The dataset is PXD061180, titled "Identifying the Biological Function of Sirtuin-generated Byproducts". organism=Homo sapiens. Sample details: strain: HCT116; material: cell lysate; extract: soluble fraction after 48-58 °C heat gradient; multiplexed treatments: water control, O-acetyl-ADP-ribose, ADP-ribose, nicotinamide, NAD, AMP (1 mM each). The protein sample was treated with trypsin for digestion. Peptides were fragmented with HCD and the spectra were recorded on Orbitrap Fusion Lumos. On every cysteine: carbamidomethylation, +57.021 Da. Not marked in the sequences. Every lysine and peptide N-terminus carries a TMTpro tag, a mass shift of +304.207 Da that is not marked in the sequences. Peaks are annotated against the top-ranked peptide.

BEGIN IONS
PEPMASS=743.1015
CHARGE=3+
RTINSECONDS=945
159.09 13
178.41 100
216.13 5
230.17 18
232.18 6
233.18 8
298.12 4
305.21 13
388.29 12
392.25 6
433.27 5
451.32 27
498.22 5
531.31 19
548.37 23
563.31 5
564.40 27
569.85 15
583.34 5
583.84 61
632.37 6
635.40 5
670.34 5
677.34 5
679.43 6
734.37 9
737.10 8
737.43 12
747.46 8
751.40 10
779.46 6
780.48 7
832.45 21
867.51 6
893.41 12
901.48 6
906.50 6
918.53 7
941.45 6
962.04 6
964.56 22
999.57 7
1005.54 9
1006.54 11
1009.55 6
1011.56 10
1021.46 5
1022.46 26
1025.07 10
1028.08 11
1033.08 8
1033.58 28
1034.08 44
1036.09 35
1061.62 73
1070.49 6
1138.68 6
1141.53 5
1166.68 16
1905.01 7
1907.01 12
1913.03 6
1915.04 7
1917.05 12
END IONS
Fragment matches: 451.32 (y1+ +K), 564.40 (y2+ +L), 679.43 (y3+ +D), 780.48 (y4+ +T), 867.51 (y5+ +S), 964.56 (y6+ +P), 1061.62 (y7+ +P), 531.31 (y7++), 747.46 (y8++ +K), 918.53 (y12++), 392.25 (b1+ +S), 563.31 (b3+ +GN), 734.37 (b5+ +GN), 1166.68 (b6+ +K), 583.84 (b6++), 632.37 (b7++ +P), 832.45 (b11++), 1138.68 (a6+), 737.10 (precursor-H2O+++), 737.43 (precursor-NH3+++), 498.22 (int PPSTD), 305.21 (tag ion)
Sequence: SGNGNKPPSTDLK
Posterior probability: 99%
Mods: only the fixed ones
Share of listed intensity explained: 40%
Backbone bonds with an ion: 10 of 12
From protein: Ras-related protein Rab-13 (RAB13, P51153)
Protein's organism: Homo sapiens
Residues the ladder does not order: G2-N3, G4-N5